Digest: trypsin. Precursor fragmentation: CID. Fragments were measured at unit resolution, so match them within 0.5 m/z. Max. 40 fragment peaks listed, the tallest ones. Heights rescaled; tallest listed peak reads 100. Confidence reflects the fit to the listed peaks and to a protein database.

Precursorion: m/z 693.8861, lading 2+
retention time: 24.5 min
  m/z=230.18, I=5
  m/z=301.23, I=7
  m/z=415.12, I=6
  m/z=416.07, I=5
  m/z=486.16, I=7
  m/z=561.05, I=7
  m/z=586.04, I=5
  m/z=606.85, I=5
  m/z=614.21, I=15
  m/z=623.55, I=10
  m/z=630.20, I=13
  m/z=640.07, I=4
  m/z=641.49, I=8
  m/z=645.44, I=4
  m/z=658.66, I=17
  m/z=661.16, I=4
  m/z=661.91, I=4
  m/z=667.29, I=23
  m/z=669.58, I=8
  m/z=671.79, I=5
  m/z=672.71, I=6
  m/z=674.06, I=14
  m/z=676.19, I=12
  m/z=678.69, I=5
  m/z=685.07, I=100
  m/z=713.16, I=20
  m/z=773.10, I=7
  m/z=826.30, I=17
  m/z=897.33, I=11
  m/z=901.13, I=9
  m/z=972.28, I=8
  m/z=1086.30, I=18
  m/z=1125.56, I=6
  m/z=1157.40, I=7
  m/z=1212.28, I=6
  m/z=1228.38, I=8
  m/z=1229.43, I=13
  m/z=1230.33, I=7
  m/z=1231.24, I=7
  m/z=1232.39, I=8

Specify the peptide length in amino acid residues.
The peptide is 11 residues long.

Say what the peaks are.
561.05 = y5, 674.06 = y6, 773.10 = y7, 901.13 = y8, 972.28 = y9, 1086.30 = y10, 301.23 = b1, 415.12 = b2, 486.16 = b3, 614.21 = b4, 713.16 = b5, 826.30 = b6, 897.33 = b7, 1125.56 = b9, 1212.28 = b10, 586.04 = a4, 685.07 = precursor-H2O(2+)

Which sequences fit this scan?
1. [TMT6plex]-ANAQVLANNSR 99%

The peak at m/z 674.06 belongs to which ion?
The annotation at m/z 674.06 is y6, which stands for the last 6 residues (LANNSR), charge 1+.